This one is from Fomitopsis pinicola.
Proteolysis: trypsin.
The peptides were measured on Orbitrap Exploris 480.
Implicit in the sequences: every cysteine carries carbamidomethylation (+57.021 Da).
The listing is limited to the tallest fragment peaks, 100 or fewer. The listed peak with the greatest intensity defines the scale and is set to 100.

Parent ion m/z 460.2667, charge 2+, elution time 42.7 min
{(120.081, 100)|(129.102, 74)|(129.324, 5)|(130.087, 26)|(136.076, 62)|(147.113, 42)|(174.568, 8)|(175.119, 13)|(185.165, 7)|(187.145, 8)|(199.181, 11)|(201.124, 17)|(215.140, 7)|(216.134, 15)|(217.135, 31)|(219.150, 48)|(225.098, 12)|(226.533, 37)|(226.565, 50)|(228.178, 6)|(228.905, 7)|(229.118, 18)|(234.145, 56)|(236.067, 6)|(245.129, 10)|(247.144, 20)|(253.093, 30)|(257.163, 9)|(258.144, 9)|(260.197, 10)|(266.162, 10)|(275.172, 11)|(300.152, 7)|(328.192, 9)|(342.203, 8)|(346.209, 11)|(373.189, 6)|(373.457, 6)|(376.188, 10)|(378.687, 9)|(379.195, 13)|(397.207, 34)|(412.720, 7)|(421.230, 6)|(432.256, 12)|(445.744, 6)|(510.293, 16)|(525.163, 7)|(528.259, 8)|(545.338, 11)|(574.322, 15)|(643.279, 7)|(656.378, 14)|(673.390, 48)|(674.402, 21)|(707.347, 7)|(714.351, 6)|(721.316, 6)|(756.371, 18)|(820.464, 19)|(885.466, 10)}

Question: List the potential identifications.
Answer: {"VFVDLAQK": "99%"}

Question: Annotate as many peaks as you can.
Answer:
y1: 147.113
y2: 275.172
y6: 673.390
y7: 820.464
b2: 247.144
b3: 346.209
b5: 574.322
y1-H2O: 129.102
y1-NH3: 130.087
y2-H2O: 257.163
y2-NH3: 258.144
y6-H2O^2+: 328.192
a2: 219.150
immonium F: 120.081
Likely co-fragmented peptide: LDHKFDLLYSK (3+, m/z 460.25): b2 229.118, y2 234.145, y3 397.207, y4 510.293, b6 756.371, y7 885.466